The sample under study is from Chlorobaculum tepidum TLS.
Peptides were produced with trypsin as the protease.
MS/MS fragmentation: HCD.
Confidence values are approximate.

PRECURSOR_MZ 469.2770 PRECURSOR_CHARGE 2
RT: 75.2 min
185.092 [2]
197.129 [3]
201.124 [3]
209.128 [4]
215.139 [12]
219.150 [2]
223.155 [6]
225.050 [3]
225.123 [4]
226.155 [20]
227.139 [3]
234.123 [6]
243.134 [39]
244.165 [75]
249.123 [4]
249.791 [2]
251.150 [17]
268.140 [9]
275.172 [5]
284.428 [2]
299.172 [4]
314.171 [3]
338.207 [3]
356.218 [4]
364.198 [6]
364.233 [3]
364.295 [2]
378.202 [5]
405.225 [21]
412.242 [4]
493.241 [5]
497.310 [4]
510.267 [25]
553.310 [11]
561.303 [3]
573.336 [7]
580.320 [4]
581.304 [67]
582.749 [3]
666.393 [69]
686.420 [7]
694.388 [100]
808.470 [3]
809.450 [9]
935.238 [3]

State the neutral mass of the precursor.
(m/z − 1.00728) × 2 = 936.539 Da.

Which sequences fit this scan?
1) (pyro)-QRIEALPK (confidence 99%)

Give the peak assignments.
- y2+, 244.165
- b2+, 268.140
- b4+, 510.267
- b5+, 581.304
- b6+, 694.388
- y2-H2O+, 226.155
- y2-NH3+, 227.139
- b3-NH3+, 364.198
- b4-NH3+, 493.241
- a5+, 553.310
- a6+, 666.393
- internal IE-CO, 215.139
- internal IE-H2O, 225.123
- internal IE, 243.134
- internal IEA, 314.171
Probably mixed in: LHLGQIGAK [z=2] - b2+ 251.150, y3+ 275.172, b3+ 364.233, y6+ 573.336, y7+ 686.420